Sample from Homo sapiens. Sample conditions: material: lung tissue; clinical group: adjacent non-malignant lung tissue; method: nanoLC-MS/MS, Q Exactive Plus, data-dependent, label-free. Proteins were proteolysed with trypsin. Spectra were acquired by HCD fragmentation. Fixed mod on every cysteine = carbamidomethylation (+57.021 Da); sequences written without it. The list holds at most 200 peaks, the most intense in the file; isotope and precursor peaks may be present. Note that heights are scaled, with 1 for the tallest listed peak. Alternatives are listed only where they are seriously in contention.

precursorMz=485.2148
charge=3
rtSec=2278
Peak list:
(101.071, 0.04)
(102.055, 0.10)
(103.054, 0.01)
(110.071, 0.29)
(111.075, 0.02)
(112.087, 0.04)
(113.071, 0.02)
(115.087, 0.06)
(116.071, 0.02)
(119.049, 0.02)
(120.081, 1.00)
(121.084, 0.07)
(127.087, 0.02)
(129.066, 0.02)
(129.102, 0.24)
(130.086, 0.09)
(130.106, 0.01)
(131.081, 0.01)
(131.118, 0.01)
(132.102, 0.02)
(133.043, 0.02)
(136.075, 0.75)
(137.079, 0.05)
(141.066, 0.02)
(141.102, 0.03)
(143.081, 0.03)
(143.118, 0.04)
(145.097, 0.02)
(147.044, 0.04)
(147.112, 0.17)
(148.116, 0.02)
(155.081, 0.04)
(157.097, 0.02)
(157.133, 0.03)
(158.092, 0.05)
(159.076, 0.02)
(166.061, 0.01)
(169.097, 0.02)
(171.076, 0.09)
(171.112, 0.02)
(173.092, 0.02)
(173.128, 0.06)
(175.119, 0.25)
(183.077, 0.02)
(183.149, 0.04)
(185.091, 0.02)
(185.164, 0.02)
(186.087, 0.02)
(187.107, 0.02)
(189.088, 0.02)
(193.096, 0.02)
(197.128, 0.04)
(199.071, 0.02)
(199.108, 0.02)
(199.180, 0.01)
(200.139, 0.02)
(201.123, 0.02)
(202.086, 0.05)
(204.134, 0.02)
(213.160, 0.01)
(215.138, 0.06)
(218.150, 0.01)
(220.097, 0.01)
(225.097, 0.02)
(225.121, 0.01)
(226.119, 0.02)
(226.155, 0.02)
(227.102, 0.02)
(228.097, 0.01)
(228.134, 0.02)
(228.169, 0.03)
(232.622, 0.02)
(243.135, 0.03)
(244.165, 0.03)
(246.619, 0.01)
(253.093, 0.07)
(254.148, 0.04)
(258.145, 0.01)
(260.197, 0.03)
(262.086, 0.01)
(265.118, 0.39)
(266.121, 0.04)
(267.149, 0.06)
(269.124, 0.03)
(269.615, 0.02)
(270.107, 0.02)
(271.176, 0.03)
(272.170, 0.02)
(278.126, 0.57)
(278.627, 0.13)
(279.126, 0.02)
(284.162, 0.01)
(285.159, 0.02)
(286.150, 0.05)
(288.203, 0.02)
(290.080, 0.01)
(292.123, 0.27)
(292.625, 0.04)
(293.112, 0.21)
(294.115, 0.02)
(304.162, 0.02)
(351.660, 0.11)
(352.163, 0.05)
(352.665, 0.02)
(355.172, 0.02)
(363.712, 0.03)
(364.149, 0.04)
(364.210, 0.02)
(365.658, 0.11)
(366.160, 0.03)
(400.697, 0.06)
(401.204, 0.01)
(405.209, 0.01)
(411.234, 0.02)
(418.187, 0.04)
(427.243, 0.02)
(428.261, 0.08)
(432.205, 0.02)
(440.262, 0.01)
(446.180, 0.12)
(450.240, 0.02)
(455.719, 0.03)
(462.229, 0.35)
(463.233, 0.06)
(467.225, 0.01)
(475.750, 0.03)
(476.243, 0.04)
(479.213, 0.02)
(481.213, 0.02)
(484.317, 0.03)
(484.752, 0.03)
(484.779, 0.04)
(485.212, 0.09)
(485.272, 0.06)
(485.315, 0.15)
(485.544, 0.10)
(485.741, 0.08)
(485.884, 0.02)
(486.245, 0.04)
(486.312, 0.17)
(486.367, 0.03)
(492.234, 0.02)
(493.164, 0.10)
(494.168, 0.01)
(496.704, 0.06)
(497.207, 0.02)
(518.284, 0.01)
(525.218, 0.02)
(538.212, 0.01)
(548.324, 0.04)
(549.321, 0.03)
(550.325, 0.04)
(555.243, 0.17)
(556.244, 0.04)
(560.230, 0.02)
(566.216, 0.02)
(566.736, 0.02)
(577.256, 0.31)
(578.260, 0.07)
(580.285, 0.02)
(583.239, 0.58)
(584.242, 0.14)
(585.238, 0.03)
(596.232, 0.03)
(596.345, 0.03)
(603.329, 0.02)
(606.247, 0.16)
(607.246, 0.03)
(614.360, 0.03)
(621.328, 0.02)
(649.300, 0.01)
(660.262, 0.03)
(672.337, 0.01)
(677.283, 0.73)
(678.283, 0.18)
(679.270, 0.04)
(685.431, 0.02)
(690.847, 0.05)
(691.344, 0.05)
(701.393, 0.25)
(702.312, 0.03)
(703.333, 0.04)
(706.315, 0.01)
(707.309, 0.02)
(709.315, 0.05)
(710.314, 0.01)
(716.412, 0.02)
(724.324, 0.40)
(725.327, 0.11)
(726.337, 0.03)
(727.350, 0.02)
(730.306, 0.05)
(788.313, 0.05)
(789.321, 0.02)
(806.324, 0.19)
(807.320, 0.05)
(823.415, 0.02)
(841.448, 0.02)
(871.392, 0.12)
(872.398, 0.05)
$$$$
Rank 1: RECHFFN(deam)GTER
Estimated probability: 99%
Alternatives: -
Elemental formula: C61H88N20O20S | Intensity explained: 40% | Protein: HLA class II histocompatibility antigen, DRB1 beta chain (HLA-DRB1, P01911) | Residues: 42-52 | Stretches of unproven order: R1-E2
Peak assignments:
| m/z | ion |
|---|---|
| 120.081 | imm. F |
| 583.239 | b4 |
| 724.324 | y6 |
| 462.229 | y4 |
| 577.256 | y5 |
| 110.071 | imm. H |
| 292.123 | b4^2+ |
| 175.119 | y1 |
| 555.243 | a4 |
| 584.242 | b4 isotope |
| 871.392 | y7 |
| 446.180 | b3 |
| 725.327 | y6 isotope |
| 365.658 | b5^2+ |
| 102.055 | imm. E |
| 485.544 | parent^3+ isotope |
| 485.212 | parent^3+ |
| 578.260 | y5 isotope |
| 121.084 | imm. F isotope |
| 463.233 | y4 isotope |
| 496.704 | b7^2+ |
| 158.092 | y1-NH3 |
| 730.306 | b5 |
| 286.150 | b2 |
| 872.398 | y7 isotope |
| 292.625 | b4^2+ isotope |
| 112.087 | imm. R-NH3 |
| 418.187 | a3 |
| 556.244 | a4 isotope |
| 726.337 | y6 2nd isotope |
| 366.160 | b5^2+ isotope |
| 702.312 | a5 |
| 269.124 | b2-NH3 |
| 566.736 | b9-H2O^2+ |
| 304.162 | y2 |
| 566.216 | b4-NH3 |
| 497.207 | b7^2+ isotope |
| 479.213 | parent-H2O^3+ |
| 432.205 | int HFF |
| 133.043 | imm. C(cam) |
| 111.075 | imm. H isotope |
| 560.230 | y5-NH3 |
| 525.218 | b8^2+ |
| 706.315 | y6-H2O |
| 405.209 | y3 |